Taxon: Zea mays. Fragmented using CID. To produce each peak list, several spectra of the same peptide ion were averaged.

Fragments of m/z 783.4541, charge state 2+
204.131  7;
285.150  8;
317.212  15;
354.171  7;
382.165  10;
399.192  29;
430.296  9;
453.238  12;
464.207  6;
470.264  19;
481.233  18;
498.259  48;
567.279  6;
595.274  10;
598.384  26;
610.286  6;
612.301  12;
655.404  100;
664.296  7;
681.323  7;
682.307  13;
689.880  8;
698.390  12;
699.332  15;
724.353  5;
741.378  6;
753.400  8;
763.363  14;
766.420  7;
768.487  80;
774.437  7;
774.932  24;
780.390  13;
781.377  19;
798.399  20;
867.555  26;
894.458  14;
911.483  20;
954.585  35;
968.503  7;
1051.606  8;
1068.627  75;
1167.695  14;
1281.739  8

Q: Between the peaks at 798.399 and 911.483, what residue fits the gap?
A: The two peaks differ by 113.084; this matches leucine or isoleucine (L/I), residue mass 113.084.

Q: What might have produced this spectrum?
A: AVNNVNSVIGPALIGK [confident]

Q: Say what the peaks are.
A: 204.13 = y2 | 285.15 = b3 | 317.21 = y3 | 382.17 = b4-NH3 | 399.19 = b4 | 430.30 = y4 | 470.26 = a5 | 481.23 = b5-NH3 | 498.26 = b5 | 595.27 = b6-NH3 | 598.38 = y6 | 612.30 = b6 | 655.40 = y7 | 681.32 = b7-H2O | 682.31 = b7-NH3 | 689.88 = y14-NH3²⁺ | 698.39 = y14²⁺ | 699.33 = b7 | 768.49 = y8 | 774.44 = parent-H2O²⁺ | 774.93 = parent-NH3²⁺ | 780.39 = b8-H2O | 781.38 = b8-NH3 | 798.40 = b8 | 867.56 = y9 | 894.46 = b9-NH3 | 911.48 = b9 | 954.59 = y10 | 968.50 = b10 | 1051.61 = y11-NH3 | 1068.63 = y11 | 1167.70 = y12 | 1281.74 = y13

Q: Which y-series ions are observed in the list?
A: y2, y3, y4, y6, y7, y8, y9, y10, y11, y12, y13 and y14.

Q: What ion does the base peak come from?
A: Peak at m/z 655.404, assigned y7: the last 7 residues (GPALIGK), charge 1+.

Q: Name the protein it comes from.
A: Enolase 2 (ENO2, P42895), residues 67 to 82.

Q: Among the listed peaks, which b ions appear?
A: b3, b4, b5, b6, b7, b8, b9 and b10.